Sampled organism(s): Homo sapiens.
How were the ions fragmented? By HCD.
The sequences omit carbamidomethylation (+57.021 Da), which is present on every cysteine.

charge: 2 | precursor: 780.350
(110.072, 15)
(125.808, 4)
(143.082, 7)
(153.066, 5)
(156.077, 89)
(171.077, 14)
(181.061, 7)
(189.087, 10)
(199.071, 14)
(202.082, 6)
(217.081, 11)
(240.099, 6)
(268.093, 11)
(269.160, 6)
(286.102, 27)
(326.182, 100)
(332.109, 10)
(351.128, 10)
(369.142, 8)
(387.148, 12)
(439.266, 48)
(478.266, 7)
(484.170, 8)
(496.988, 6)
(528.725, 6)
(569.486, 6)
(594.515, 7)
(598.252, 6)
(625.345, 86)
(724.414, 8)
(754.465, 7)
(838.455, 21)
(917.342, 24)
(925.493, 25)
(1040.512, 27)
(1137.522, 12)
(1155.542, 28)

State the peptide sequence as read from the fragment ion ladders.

Precursor neutral mass is 1558.685 Da (m/z 780.350, charge state 2+).

From the C-terminus, the y series, with water plus one proton (19.018) as its origin:
y1 156.077: +137.059 = H
y2 269.160: +113.083 = L/I
y3 326.182: +57.022 = G
y4 439.266: +113.084 = L/I
y5 625.345: +186.079 = W
y6 724.414: +99.069 = V
y7 838.455: +114.041 = N
y8 925.493: +87.038 = S
y9 1040.512: +115.019 = D
y10 1155.542: +115.030 = D
From the final y ion to the whole peptide (MH+): 404.15 = an open gap

Partial sequence: (404.15 Da)DDSNVWLGLH. Mass does not tell L from I, so L stands for either.

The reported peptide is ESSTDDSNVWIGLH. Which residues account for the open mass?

404.15: ESST, 404.154 by calculation
The whole peptide comes to 1558.690 Da, against 1558.685 measured.

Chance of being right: 0.99
Ion assignments:
110.07 Imm-H
156.08 y1
189.09 a2
199.07 b2-H2O
202.08 SN internal
217.08 b2
269.16 y2
286.10 b3-H2O
326.18 y3
332.11 TDD internal
387.15 b4-H2O
439.27 y4
625.35 y5
724.41 y6
838.46 y7
917.34 b9-H2O
925.49 y8
1040.51 y9
1137.52 y10-H2O
1155.54 y10